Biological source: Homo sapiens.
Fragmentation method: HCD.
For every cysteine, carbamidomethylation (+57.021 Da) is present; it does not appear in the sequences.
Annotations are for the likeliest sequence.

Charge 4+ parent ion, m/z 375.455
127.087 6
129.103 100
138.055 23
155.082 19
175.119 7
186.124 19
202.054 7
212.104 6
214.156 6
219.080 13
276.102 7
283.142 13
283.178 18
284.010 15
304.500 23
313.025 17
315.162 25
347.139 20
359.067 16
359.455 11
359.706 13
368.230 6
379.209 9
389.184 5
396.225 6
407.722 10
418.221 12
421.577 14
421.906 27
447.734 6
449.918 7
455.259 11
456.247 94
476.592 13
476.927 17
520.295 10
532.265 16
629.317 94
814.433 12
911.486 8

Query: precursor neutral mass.
1497.791 Da. Working: subtract the proton mass 1.00728 from the m/z, then multiply by 4.

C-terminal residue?
Arginine, R.

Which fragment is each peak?
  175.119 y1 +R
  418.221 y3 +GW
  532.265 y4 +N
  629.317 y5 +P
  315.162 y5^2
  379.209 y6^2 +K
  814.433 y7 +G
  407.722 y7^2
  911.486 y8 +P
  456.247 y8^2
  304.500 y8^3
  520.295 y9^2 +K
  476.592 y12^3 +M(ox)QL
  219.080 b2 +AM(ox)
  347.139 b3 +Q
  447.734 y8-17^2
  155.082 b2-64
  283.142 b3-64
  396.225 b4-64
  359.455 prec-64^4
  186.124 GK internal
  212.104 PN internal
  276.102 M(ox)Q internal
  283.178 KPG internal
  389.184 M(ox)QL internal
  359.706 prec-64^4 13C
  476.927 y12^3 13C

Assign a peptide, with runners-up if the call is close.
AM(ox)QLKPGKPNGWR
Estimated confidence: 99%

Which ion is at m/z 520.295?
m/z 520.295 is identified as y9^2, representing the last 9 residues (KPGKPNGWR), charge 2+.

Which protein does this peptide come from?
ADP-ribosylhydrolase ARH1 (ADPRH, P54922), residues 107 to 119.

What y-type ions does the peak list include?
y1, y3, y4, y5, y6, y7, y8, y9 and y12.